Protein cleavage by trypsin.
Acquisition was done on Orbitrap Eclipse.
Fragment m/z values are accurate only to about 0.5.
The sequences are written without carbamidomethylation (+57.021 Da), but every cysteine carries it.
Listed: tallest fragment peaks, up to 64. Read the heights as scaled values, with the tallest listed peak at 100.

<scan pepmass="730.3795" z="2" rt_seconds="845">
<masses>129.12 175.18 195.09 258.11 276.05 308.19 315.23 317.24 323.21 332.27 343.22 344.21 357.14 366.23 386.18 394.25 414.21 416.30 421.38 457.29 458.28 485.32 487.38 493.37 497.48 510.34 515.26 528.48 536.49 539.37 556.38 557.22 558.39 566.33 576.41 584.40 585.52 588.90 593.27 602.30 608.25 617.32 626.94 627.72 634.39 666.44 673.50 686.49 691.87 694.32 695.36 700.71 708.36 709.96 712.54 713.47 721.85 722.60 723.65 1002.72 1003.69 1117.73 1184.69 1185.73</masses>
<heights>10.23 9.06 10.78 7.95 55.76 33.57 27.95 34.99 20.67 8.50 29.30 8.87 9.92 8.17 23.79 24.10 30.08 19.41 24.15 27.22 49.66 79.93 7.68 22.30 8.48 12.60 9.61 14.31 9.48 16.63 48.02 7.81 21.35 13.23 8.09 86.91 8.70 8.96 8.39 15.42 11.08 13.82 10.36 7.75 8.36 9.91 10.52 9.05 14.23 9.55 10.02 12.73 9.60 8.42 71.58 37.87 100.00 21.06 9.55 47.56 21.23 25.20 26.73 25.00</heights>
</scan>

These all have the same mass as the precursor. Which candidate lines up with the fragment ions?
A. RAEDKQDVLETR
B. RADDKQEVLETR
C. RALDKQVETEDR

B
Looking at matched b and y ions, we get 8 for A, 10 for B and 5 for C.

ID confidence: high
Assignments:
129.12  a1
175.18  y1
258.11  y2-H2O
276.05  y2
315.23  a3
343.22  b3
458.28  b4
528.48  b9^2+
558.39  a5
721.85  parent-H2O^2+
1002.72  y8
1003.69  y8 M+1
1117.73  y9
1184.69  b10
1185.73  b10 M+1